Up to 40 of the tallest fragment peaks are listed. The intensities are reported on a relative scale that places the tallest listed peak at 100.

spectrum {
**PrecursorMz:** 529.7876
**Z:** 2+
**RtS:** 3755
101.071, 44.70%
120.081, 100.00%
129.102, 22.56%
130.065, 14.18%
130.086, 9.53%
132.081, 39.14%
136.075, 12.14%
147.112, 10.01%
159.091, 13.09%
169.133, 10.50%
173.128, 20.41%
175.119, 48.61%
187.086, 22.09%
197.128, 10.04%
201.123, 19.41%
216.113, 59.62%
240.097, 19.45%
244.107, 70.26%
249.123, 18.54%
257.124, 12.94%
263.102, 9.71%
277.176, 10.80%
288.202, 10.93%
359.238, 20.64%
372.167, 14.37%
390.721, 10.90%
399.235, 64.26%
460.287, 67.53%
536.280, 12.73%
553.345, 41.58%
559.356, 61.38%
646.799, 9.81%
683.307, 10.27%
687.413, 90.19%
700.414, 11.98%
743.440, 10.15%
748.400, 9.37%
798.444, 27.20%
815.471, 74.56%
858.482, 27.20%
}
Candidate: GWQQVTALR
Confidence in the match: strong
Formula: C47H75N15O13
Monoisotopic mass: 1057.5669 Da
Precursor error: -5.9 ppm
Share of listed intensity explained: 62%
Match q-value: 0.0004
Neutral mass: 1057.561 Da
Identified fragments:
imm Q: 101.071
imm W: 159.091
int(VT-CO): 173.128
y1: 175.119
int(VT): 201.123
a2: 216.113
b2: 244.107
int(QQ): 257.124
y2: 288.202
y3: 359.238
b3: 372.167
y7-H2O 2+: 399.235
y4: 460.287
y5: 559.356
b6-NH3: 683.307
y6: 687.413
y7-NH3: 798.444
y7: 815.471

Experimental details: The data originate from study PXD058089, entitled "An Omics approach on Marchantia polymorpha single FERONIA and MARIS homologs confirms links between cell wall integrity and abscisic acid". Species: Marchantia polymorpha. Sample conditions: run type: fraction series; material: thallus with rhizoids; pooled conditions: Tak-1, Tak-2, Mpfer-1, Mpmri-1; extract: strong cation exchange fractionation; fraction: SCX fraction 8. The peptides come from proteins digested with trypsin. Recorded with HCD fragmentation (instrument: Q Exactive Plus).